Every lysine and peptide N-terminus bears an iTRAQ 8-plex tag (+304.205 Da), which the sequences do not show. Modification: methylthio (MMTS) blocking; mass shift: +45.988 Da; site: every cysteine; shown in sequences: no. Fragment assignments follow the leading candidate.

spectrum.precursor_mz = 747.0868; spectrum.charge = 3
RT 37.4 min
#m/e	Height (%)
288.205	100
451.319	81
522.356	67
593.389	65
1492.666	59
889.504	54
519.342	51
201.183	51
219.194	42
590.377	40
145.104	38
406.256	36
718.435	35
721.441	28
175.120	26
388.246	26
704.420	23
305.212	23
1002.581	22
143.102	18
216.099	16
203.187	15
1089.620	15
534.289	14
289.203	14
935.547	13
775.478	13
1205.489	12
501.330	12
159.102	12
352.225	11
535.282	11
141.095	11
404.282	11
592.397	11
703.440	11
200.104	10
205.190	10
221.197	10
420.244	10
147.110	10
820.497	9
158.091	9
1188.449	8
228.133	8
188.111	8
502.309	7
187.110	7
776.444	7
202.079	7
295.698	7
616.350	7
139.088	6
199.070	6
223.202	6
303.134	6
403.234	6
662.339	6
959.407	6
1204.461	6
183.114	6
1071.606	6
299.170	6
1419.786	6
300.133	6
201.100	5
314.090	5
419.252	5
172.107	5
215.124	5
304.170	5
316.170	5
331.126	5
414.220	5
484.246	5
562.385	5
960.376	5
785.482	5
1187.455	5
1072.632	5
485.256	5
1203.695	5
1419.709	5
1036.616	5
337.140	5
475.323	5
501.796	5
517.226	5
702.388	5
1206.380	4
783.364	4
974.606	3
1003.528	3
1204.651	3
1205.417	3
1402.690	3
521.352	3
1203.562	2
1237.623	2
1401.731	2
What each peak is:
- int VQA, 299.170
- cleaved tag, 305.212
- int NTD, 331.126
- b1, 406.256
- y1, 451.319
- b2-H2O, 501.330
- b2, 519.342
- y2, 522.356
- a3, 562.385
- b3, 590.377
- y3, 593.389
- y4-H2O, 703.440
- y4-NH3, 704.420
- b4, 718.435
- y4, 721.441
- b6, 889.504
- y6, 935.547
- b7, 1002.581
- b8-H2O, 1071.606
- b8, 1089.620
- b11-H2O, 1401.731
- b11-NH3, 1402.690
- b11, 1419.709
Putative IDs:
1) TIAQGNLSNTDVQAAK [99%]
Chemical formula: C81[13C]14H163N27[15N]2O32; Error: -1.9 ppm; Share of listed intensity explained: 42%; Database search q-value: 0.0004; Residues whose order the peaks leave open: G5-N6, N9-T10

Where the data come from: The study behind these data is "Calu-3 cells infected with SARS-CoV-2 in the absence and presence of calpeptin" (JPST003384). The sample material stems from Homo sapiens. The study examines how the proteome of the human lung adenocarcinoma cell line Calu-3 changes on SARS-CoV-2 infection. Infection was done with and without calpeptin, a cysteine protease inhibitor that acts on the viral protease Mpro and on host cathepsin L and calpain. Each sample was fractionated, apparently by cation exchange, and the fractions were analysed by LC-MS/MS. Sample conditions: strain: Calu-3; material: cells. The protease here was trypsin. Note that the instrument was TripleTOF 5600.